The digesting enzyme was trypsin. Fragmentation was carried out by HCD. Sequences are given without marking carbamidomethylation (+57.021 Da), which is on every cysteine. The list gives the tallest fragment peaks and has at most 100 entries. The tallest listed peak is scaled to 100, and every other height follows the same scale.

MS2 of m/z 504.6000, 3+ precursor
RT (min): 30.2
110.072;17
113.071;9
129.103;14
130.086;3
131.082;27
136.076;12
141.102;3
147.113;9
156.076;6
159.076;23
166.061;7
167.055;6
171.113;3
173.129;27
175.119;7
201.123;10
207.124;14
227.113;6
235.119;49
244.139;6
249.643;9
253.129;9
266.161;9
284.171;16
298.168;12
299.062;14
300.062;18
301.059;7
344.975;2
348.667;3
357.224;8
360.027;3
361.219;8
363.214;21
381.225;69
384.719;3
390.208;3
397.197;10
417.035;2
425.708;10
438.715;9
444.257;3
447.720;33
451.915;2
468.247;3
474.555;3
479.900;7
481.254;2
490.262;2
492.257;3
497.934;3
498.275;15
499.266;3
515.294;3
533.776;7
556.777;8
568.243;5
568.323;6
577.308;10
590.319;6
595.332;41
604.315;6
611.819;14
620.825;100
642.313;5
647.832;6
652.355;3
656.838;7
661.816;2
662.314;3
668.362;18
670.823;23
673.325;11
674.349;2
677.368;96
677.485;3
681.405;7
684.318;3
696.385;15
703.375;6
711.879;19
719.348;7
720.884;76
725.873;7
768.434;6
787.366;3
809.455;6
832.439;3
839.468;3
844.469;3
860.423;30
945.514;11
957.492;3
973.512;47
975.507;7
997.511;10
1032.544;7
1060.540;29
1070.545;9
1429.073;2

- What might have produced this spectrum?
  ASLSRPLNYEPHK
Posterior probability: 90%

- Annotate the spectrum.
  110.072 = H immonium, 129.103 = y1-H2O, 130.086 = y1-NH3, 131.082 = a2, 136.076 = Y immonium, 147.113 = y1, 159.076 = b2, 173.129 = int(SL-CO), 201.123 = int(SL), 207.124 = int(PH-CO), 235.119 = int(PH), 244.139 = int(SR), 266.161 = y2-H2O, 284.171 = y2, 357.224 = int(LSR), 363.214 = y3-H2O, 381.225 = y3, 444.257 = int(SLSR), 451.915 = y11+++, 492.257 = y4-H2O, 515.294 = b5, 577.308 = y9++, 611.819 = y10-H2O++, 620.825 = y10++, 668.362 = y11-H2O++, 673.325 = y5, 674.349 = b12-H2O++, 677.368 = y11++, 711.879 = y12-H2O++, 720.884 = y12++, 787.366 = y6, 839.468 = b8, 997.511 = y8